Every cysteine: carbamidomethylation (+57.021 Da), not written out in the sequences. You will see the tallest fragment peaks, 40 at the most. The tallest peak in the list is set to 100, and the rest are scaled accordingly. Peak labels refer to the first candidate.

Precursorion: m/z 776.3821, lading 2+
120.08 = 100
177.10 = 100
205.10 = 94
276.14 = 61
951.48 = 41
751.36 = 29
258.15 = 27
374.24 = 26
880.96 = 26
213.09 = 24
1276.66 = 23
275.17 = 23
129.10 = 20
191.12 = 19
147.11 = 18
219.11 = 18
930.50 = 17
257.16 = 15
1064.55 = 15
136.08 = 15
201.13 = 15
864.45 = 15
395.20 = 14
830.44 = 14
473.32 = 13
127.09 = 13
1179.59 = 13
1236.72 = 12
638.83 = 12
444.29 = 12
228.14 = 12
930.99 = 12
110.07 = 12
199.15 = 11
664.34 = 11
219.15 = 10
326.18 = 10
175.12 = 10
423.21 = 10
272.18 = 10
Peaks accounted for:
175.12,y1 +R
272.18,y2 +P
664.34,y5 +FMN
751.36,y6 +S
864.45,y7 +L
951.48,y8 +S
1064.55,y9 +L
1179.59,y10 +D
1276.66,y11 +P
638.83,y11^2
120.08,Imm-F
Candidates, best first:
- SGMPDLSLSFMNPR, high, 99%
Modified residues: none
Elemental formula: C66H106N18O21S2
Monoisotopic mass: 1550.7221 Da
Precursor mass error: +17.7 ppm
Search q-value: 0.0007
Measured neutral mass: 1550.750 Da
Peptide ends: one end was not made by the enzyme
Order not fixed by the main ion series: S1-M3, F10-N12

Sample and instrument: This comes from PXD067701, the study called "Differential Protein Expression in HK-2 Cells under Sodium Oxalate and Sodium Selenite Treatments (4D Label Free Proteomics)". The material is from Homo sapiens. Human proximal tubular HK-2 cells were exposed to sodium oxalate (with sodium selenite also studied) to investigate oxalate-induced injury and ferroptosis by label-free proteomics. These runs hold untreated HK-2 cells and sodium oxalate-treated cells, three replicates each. Conditions of this sample: strain: HK-2; material: cells. Enzyme: trypsin. Fragment spectra were generated by HCD and measured on Q Exactive.